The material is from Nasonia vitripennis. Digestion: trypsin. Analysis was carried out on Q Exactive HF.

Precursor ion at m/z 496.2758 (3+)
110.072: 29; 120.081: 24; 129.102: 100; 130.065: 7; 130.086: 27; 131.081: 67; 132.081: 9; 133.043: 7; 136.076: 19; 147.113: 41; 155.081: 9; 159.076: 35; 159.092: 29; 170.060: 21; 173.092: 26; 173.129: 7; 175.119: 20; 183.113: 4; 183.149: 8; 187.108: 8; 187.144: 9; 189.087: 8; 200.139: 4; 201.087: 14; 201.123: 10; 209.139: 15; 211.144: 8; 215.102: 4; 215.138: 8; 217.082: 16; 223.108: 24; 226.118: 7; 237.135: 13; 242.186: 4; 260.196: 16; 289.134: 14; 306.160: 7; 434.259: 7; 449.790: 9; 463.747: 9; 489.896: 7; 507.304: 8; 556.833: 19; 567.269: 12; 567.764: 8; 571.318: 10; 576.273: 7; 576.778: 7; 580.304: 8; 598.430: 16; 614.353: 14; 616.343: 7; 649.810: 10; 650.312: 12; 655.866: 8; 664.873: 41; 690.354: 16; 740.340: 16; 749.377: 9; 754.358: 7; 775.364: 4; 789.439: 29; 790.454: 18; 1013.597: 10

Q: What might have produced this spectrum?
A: SATDVDGDKPIKLK
ID confidence: 0.99
Alternative assignments: none

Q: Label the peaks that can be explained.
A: 129.102 -> y1-H2O, 131.081 -> a2, 147.113 -> y1, 664.873 -> y12++, 159.076 -> b2, 130.086 -> y1-NH3, 556.833 -> y10++, 598.430 -> y5, 260.196 -> y2, 614.353 -> y11++, 1013.597 -> y9, 449.790 -> y8++, 507.304 -> y9++, 655.866 -> y12-H2O++, 242.186 -> y2-H2O